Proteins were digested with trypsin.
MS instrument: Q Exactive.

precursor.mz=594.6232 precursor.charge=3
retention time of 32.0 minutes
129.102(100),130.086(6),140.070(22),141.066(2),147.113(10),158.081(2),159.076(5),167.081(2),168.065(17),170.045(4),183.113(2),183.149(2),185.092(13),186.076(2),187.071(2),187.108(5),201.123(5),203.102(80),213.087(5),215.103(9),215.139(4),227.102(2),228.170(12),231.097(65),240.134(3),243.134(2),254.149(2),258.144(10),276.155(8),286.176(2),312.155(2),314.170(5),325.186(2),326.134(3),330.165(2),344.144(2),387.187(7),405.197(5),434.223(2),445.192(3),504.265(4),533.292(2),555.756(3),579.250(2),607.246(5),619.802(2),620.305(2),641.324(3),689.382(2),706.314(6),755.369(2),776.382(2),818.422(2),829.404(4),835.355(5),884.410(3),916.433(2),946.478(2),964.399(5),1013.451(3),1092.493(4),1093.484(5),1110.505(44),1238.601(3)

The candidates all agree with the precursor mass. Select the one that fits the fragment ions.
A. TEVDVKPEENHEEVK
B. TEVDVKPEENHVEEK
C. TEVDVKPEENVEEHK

Candidate B, TEVDVKPEENHVEEK.

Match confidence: 0.99
Explained peaks: 129.102 y(1)-H2O, 130.086 y(1)-NH3, 147.113 y(1), 187.108 int VD-CO, 203.102 y(3)++, 213.087 b(2)-H2O, 215.103 int VD, 227.102 int PE, 228.170 int VK, 231.097 b(2), 258.144 y(2)-H2O, 276.155 y(2), 312.155 b(3)-H2O, 314.170 int VDV, 326.134 int EVD-H2O, 330.165 b(3), 344.144 int EVD, 387.187 y(3)-H2O, 405.197 y(3), 445.192 b(4), 504.265 y(4), 555.756 y(9)++, 607.246 int PEENH, 619.802 y(10)++, 620.305 y(10)++ isotope, 641.324 y(5), 706.314 int PEENHV, 755.369 y(6), 776.382 y(13)++, 884.410 y(7), 1013.451 y(8), 1092.493 y(9)-H2O, 1093.484 y(9)-NH3, 1110.505 y(9), 1238.601 y(10)
Likely interfering peptide: LEQEGVVASEK/2 at m/z 594.81, with 243.134 b(2), 434.223 y(4), 533.292 y(5), 689.382 y(7), 818.422 y(8), 946.478 y(9)